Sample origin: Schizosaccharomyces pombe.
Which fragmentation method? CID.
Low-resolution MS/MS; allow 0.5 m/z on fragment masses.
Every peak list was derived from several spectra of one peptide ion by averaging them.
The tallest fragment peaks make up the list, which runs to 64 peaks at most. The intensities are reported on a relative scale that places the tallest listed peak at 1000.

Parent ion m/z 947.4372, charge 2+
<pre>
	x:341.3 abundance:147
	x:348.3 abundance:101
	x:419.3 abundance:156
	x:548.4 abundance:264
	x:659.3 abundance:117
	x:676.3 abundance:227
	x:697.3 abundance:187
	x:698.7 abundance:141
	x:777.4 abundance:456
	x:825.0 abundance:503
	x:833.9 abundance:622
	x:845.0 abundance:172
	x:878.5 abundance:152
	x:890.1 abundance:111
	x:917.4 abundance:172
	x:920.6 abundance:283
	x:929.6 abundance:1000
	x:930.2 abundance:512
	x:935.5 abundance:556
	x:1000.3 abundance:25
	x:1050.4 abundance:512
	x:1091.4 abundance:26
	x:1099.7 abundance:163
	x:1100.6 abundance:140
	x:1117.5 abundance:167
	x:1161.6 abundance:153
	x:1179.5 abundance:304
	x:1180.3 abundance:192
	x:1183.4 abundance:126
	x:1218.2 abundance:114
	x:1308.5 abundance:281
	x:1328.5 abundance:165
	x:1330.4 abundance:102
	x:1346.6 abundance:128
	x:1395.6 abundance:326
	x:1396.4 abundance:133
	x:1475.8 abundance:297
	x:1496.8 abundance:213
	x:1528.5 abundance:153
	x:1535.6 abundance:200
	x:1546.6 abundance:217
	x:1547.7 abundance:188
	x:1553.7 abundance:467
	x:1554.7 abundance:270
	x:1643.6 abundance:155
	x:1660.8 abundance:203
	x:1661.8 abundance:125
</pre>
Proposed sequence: NLLGTSEEDGTTQEANSK
Posterior probability: 0.99
Formula: C75H124N22O35; Theoretical neutral mass: 1892.8599 Da; Backbone bonds with an ion: 15 of 17; Protein: Uncharacterized heme-binding protein C330.03c (SPCC330.03c, O74875); Residues: 7-24
Assigned peaks: 341.3 b3 | 348.3 y3 | 419.3 y4 | 548.4 y5 | 659.3 y6-NH3 | 676.3 y6 | 697.3 b7-H2O | 777.4 y7 | 825.0 y16-H2O++ | 833.9 y16++ | 878.5 y8 | 917.4 y9-H2O | 935.5 y9 | 1050.4 y10 | 1117.5 b11 | 1161.6 y11-H2O | 1179.5 y11 | 1180.3 y11 isotope | 1308.5 y12 | 1328.5 b13-H2O | 1346.6 b13 | 1395.6 y13 | 1396.4 y13 isotope | 1475.8 b14 | 1496.8 y14 | 1535.6 y15-H2O | 1546.6 b15 | 1547.7 b15 isotope | 1553.7 y15 | 1554.7 y15 isotope | 1643.6 b16-NH3 | 1660.8 b16 | 1661.8 b16 isotope